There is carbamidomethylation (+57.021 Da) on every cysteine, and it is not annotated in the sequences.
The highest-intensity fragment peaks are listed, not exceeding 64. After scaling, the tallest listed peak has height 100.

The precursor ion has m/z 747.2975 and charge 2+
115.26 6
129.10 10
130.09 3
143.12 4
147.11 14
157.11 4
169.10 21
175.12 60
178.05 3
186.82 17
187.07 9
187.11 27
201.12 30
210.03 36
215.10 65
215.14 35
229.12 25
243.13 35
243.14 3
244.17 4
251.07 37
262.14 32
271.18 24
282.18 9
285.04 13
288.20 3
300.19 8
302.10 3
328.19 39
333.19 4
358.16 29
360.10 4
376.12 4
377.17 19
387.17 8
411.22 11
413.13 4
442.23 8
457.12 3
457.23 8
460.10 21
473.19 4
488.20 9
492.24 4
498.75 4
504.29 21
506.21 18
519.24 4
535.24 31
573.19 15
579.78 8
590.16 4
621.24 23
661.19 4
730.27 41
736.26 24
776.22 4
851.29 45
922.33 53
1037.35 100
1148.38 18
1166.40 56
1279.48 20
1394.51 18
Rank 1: VDLEDADDDEDDK
Reliability: very likely
Modifications: none; Chemical formula: C58H88N14O32; Bonds covered: 12 of 12; Protein: Uncharacterized protein (PLOB_00041362, A0ABN8PFT9)
Fragment assignments: [(147.11, "y1"), (262.14, "y2"), (377.17, "y3"), (506.21, "y4"), (621.24, "y5"), (736.26, "y6"), (851.29, "y7"), (922.33, "y8"), (1037.35, "y9"), (1166.40, "y10"), (1279.48, "y11"), (1394.51, "y12"), (215.10, "b2"), (328.19, "b3"), (457.23, "b4"), (129.10, "y1-H2O"), (130.09, "y1-NH3"), (488.20, "y4-H2O"), (1148.38, "y10-H2O"), (187.11, "a2"), (300.19, "a3"), (187.07, "int DA"), (201.12, "int DL-CO"), (215.14, "int LE-CO"), (229.12, "int DL"), (243.13, "int LE"), (302.10, "int DAD"), (358.16, "int DLE"), (360.10, "int DDE"), (473.19, "int DLED")]

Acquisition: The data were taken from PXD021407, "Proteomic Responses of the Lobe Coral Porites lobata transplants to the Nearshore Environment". In terms of species, the sample is from Porites lobata. Reciprocal transplant experiment with lobe coral colonies from a polluted nearshore site and a less polluted offshore site, testing whether the populations are locally adapted. Fragments of three colonies per population were back- or cross-transplanted for 30 days (4 origin-by-site treatments) and the coral host proteome was compared. Sample conditions: material: coral fragment; extract: host S9 post-mitochondrial protein fraction, tryptic digest. The protease used was trypsin. Instrument: Q Exactive; fragmentation: HCD.